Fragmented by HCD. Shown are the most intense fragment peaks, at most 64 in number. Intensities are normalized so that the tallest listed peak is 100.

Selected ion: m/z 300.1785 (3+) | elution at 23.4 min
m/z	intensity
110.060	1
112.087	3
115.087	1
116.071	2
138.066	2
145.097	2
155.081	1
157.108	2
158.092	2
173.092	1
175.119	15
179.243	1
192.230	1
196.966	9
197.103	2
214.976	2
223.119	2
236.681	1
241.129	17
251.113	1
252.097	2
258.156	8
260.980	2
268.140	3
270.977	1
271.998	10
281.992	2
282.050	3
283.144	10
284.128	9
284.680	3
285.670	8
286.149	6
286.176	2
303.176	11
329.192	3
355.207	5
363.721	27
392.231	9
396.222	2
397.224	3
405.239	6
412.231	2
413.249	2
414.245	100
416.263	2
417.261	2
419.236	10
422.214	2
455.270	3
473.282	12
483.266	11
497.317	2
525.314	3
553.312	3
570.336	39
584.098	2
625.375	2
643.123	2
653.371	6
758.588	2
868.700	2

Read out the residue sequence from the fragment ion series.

From precursor m/z 300.1785 and charge 3+, the neutral mass comes to 897.514 Da.

Reading the y ions from the C-terminus, with water plus a proton (19.018) as the start:
y1 175.119: +156.101 = R
y2 303.176: +128.057 = Q
y3 416.263: +113.087 = L/I
y4 473.282: +57.019 = G
y5 570.336: +97.054 = P
Spacing between the final y ion and MH+: 328.18 = a stretch of undetermined residues

Reading the b ions from the N-terminus, with a proton (1.007) as the start:
b2 173.092: +172.085 = perhaps A + T (order unknown)
b3 329.192: +156.100 = R
b5 483.266: +154.074 = perhaps G + P (order unknown)
Subtracting water and the last b ion from MH+: 397.24 = a stretch of undetermined residues

The steps fix <172.085>RPGLQR, where a mass stands for residues that they leave open. Read L as L or I.

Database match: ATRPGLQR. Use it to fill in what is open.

172.085 Da is AT, whose residues add up to 172.085.
Total: 897.514 Da calculated, 897.514 Da from the precursor.

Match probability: 0.99
Identified fragments:
imm(R-NH3)	112.087
a_2	145.097
b_2-H2O	155.081
y_1-H2O	157.108
y_1-NH3	158.092
b_2	173.092
y_1	175.119
internal TR	258.156
y_5²⁺	285.670
y_2-NH3	286.149
y_2	303.176
b_3	329.192
y_6-NH3²⁺	355.207
y_6²⁺	363.721
internal PGLQ	396.222
y_7-H2O²⁺	405.239
internal TRPG	412.231
y_7²⁺	414.245
y_3	416.263
y_4-H2O	455.270
y_4	473.282
b_5	483.266
y_5-NH3	553.312
y_5	570.336